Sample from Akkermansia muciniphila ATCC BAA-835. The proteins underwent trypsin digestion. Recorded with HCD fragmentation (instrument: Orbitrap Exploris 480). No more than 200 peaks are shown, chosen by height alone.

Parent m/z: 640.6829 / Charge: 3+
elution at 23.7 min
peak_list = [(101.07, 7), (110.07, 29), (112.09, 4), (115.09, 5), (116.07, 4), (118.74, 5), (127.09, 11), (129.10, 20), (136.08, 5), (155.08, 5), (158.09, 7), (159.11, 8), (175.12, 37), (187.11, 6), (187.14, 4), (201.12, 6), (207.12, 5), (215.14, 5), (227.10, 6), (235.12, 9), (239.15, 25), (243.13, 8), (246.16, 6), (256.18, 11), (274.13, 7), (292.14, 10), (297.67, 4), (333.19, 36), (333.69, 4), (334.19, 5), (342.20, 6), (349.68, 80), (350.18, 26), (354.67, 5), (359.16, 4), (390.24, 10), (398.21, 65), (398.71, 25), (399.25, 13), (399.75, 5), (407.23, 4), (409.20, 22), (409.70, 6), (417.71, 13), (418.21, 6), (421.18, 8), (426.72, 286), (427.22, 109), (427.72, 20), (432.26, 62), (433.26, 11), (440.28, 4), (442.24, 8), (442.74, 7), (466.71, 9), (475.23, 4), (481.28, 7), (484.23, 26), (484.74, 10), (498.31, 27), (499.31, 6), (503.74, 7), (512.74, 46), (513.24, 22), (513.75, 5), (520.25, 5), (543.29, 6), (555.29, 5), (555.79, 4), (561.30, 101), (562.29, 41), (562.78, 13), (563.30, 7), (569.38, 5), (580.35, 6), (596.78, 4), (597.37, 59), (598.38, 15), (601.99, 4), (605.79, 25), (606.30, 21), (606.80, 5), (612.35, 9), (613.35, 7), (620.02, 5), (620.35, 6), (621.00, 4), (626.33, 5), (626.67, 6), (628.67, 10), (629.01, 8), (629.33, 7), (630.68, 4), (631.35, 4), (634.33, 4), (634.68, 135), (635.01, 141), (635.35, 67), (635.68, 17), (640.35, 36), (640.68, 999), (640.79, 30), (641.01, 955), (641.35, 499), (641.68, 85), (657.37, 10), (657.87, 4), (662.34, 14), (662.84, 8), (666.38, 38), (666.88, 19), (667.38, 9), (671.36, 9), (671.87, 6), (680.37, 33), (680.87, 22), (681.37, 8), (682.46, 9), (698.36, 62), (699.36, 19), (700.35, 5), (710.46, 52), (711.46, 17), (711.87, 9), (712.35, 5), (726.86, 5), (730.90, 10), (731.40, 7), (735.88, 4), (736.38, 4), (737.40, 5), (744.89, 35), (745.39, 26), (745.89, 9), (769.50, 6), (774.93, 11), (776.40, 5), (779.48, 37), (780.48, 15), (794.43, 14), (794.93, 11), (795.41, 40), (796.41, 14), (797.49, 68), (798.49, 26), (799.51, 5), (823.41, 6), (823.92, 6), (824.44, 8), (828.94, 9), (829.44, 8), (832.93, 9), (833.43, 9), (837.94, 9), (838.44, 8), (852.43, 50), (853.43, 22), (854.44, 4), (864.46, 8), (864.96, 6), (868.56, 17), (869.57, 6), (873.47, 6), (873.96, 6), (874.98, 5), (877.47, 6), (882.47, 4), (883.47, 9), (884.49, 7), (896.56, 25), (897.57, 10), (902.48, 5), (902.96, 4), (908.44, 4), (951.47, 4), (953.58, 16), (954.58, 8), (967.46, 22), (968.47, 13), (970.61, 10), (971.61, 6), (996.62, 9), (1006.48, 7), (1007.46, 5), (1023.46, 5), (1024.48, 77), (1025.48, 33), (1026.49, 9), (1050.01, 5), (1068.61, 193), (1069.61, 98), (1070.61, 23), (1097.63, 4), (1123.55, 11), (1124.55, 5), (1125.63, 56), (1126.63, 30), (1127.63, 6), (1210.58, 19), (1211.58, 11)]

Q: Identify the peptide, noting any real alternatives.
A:
- VRLEVISVGDGPHEVSAR | 99%

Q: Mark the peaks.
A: 110.07 Imm-H | 112.09 Imm-R-NH3 | 127.09 int(GP-CO) | 155.08 int(GP) | 158.09 y(1)-NH3 | 159.11 int(SV-CO) | 175.12 y(1) | 187.11 int(SV) | 201.12 int(IS) | 207.12 int(PH-CO) | 215.14 int(LE-CO) | 235.12 int(PH) | 239.15 b(2)-NH3 | 243.13 int(LE) | 246.16 y(2) | 256.18 b(2) | 292.14 int(GPH) | 333.19 y(3) | 334.19 y(3) isotope | 342.20 int(LEV) | 349.68 y(6)++ | 350.18 y(6)++ isotope | 359.16 int(SVGD) | 390.24 b(7)-H2O++ | 398.21 y(7)++ | 398.71 y(7)++ isotope | 417.71 y(8)-H2O++ | 418.21 y(8)-H2O++ isotope | 421.18 int(GPHE) | 426.72 y(8)++ | 427.22 y(8)++ isotope | 427.72 y(8)++ 2nd isotope | 432.26 y(4) | 433.26 y(4) isotope | 475.23 y(9)-H2O++ | 481.28 b(4)-NH3 | 484.23 y(9)++ | 484.74 y(9)++ isotope | 498.31 b(4) | 499.31 b(4) isotope | 503.74 y(10)-H2O++ | 512.74 y(10)++ | 513.24 y(10)++ isotope | 513.75 y(10)++ 2nd isotope | 543.29 y(5)-H2O | 561.30 y(5) | 569.38 a(5) | 580.35 b(5)-NH3 | 596.78 y(12)-H2O++ | 597.37 b(5) | 598.38 b(5) isotope | 605.79 y(12)++ | 606.30 y(12)++ isotope | 606.80 y(12)++ 2nd isotope | 634.68 precursor-H2O+++ | 635.01 precursor-H2O+++ isotope | 635.35 precursor-H2O+++ 2nd isotope | 635.68 precursor-H2O+++ 3rd isotope | 640.68 precursor+++ | 641.01 precursor+++ isotope | 641.35 precursor+++ 2nd isotope | 641.68 precursor+++ 3rd isotope | 662.34 y(13)++ | 662.84 y(13)++ isotope | 671.36 b(13)-H2O++ | 671.87 b(13)-H2O++ isotope | 680.37 b(13)++ | 680.87 b(13)++ isotope | 681.37 b(13)++ 2nd isotope | 682.46 a(6) | 698.36 y(6) | 699.36 y(6) isotope | 710.46 b(6) | 711.46 b(6) isotope | 711.87 y(14)++ | 735.88 b(14)-H2O++ | 736.38 b(14)-H2O++ isotope | 744.89 b(14)++ | 745.39 b(14)++ isotope | 745.89 b(14)++ 2nd isotope | 769.50 a(7) | 779.48 b(7)-H2O | 780.48 b(7)-H2O isotope | 794.43 b(15)++ | 794.93 b(15)++ isotope | 795.41 y(7) | 796.41 y(7) isotope | 797.49 b(7) | 798.49 b(7) isotope | 828.94 b(16)-H2O++ | 829.44 b(16)-H2O++ isotope | 832.93 y(16)++ | 833.43 y(16)++ isotope | 837.94 b(16)++ | 838.44 b(16)++ isotope | 852.43 y(8) | 853.43 y(8) isotope | 854.44 y(8) 2nd isotope | 864.46 b(17)-H2O++ | 864.96 b(17)-H2O++ isotope | 868.56 a(8) | 869.57 a(8) isotope | 873.47 b(17)++ | 873.96 b(17)++ isotope | 896.56 b(8) | 897.57 b(8) isotope | 902.48 y(17)-NH3++ | 953.58 b(9) | 954.58 b(9) isotope | 967.46 y(9) | 968.47 y(9) isotope | 1007.46 y(10)-NH3 | 1024.48 y(10) | 1025.48 y(10) isotope | 1026.49 y(10) 2nd isotope | 1068.61 b(10) | 1069.61 b(10) isotope | 1070.61 b(10) 2nd isotope | 1097.63 a(11) | 1123.55 y(11) | 1124.55 y(11) isotope | 1125.63 b(11) | 1126.63 b(11) isotope | 1127.63 b(11) 2nd isotope | 1210.58 y(12) | 1211.58 y(12) isotope

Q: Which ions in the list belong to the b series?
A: b2, b4, b5, b6, b7, b8, b9, b10, b11, b13, b14, b15, b16 and b17.

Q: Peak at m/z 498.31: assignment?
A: The peak at m/z 498.31 comes from b(4), that is, the first 4 residues (VRLE), charge 1+.

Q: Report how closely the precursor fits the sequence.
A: Using the theoretical m/z of 640.6814, one obtains an error of +2.3 ppm.

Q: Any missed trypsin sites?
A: Yes: after R2 (1 in all).